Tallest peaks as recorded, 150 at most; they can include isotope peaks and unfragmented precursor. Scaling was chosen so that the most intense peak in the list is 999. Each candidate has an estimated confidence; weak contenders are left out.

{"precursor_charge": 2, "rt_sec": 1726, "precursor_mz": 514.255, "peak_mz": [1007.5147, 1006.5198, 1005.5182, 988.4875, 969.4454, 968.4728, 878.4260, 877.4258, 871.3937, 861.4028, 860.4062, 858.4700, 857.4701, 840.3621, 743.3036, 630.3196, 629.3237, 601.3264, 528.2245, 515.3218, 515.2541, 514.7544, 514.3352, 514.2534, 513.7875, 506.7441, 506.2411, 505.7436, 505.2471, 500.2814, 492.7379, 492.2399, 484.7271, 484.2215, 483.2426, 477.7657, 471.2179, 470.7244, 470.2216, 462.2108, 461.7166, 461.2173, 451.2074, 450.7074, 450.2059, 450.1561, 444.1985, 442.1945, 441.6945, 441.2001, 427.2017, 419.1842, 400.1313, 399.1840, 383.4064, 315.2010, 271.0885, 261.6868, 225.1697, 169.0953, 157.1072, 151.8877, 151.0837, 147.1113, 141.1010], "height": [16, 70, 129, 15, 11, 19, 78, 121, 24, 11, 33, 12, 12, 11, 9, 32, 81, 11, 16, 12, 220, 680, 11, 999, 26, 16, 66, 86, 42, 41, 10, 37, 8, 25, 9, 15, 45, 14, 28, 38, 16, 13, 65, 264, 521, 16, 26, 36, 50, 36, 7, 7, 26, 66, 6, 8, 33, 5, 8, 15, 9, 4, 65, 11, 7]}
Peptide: RLTEETEK + a sodium ion in place of a proton (+21.982 Da) (site open) (prob. 90%)
Protein's organism: Bdellovibrio bacteriovorus
Interpreted peaks:
y1: 147.1113
y3: 399.1840
y7-H2O++: 427.2017
b7++: 441.2001
b4: 500.2814
p-H2O++: 505.2471
p-NH3++: 505.7436
p-NH3++ iso1: 506.2411
p-NH3++ iso2: 506.7441
p++: 514.2534
p++ iso1: 514.7544
p++ iso2: 515.2541
y4: 528.2245
a5: 601.3264
b5: 629.3237
y7: 871.3937

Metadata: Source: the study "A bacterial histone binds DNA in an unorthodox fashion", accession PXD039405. The digesting enzyme was trypsin. Fragmentation by HCD.